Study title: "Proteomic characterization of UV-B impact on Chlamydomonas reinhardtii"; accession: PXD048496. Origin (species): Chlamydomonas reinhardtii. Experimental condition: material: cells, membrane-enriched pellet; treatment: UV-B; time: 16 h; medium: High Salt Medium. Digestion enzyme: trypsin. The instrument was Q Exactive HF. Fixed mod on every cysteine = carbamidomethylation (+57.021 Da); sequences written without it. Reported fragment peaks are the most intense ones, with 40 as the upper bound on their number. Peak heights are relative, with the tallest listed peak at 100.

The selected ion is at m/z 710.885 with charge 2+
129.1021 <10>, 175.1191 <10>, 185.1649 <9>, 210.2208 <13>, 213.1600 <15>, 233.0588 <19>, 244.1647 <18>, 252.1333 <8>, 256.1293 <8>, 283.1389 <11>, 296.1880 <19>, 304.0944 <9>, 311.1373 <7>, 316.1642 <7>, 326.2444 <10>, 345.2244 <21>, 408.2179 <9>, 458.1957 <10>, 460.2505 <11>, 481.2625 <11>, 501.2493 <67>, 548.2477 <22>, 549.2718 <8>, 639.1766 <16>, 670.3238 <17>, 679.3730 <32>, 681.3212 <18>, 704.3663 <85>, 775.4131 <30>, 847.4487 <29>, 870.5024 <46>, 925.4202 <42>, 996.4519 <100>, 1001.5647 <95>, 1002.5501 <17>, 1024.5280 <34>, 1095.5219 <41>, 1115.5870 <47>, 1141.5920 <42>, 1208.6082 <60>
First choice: VLLVACQYEVAR, 99%
Modifications: only the fixed ones; Chemical formula: C63H105N17O18S; Theoretical neutral mass: 1419.7544 Da; Matched intensity: 28%; Backbone bonds with an ion: 6 of 11; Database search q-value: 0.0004; Protein: Uncharacterized protein (CHLRE_01g037650v5, A0A2K3E7B0); Residues: 118-129; Precursor neutral mass: 1419.755 Da
Assignments: 175.12 = y(1) | 345.22 = y(3) | 925.42 = y(7) | 996.45 = y(8) | 1095.52 = y(9) | 1208.61 = y(10) | 213.16 = b(2) | 326.24 = b(3) | 185.16 = a(2)